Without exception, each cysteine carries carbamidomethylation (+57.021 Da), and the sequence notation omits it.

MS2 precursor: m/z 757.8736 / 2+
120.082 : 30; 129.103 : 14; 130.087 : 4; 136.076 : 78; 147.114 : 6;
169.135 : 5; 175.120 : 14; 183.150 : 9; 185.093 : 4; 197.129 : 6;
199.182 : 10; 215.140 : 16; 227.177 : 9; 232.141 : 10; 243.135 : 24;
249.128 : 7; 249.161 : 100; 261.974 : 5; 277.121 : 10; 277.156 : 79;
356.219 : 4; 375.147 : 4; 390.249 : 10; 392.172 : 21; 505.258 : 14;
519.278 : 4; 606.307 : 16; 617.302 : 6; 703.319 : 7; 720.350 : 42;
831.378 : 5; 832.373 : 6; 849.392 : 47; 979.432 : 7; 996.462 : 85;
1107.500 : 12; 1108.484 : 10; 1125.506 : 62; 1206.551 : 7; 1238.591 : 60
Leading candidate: YLLEFENTICGR
Confidence in the match: high
Precursor error: +6.0 ppm
Intensity explained: 91%
Observed mass: 1513.733 Da
Order taken from the database: Y1-L2
Annotated peaks: 120.082 [imm F]; 136.076 [imm Y]; 175.120 [y1]; 197.129 [internal TI-H2O]; 199.182 [internal LL-CO]; 215.140 [internal TI]; 227.177 [internal LL]; 232.141 [y2]; 243.135 [internal LE]; 249.161 [a2]; 277.121 [internal EF]; 277.156 [b2]; 356.219 [internal LLE]; 375.147 [y3-NH3]; 392.172 [y3]; 505.258 [y4]; 606.307 [y5]; 703.319 [y6-NH3]; 720.350 [y6]; 831.378 [y7-H2O]; 832.373 [y7-NH3]; 849.392 [y7]; 979.432 [y8-NH3]; 996.462 [y8]; 1107.500 [y9-H2O]; 1108.484 [y9-NH3]; 1125.506 [y9]; 1238.591 [y10]

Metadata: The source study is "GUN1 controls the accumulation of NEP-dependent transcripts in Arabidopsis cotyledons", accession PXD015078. Sample source (organism): Arabidopsis thaliana. The sample: strain: Col-0; genotype: wild type; material: seedlings (cotyledons); treatment: lincomycin; time: 6 days after sowing; extract: soluble protein fraction. Proteolytic enzyme: trypsin. Instrument = Q Exactive.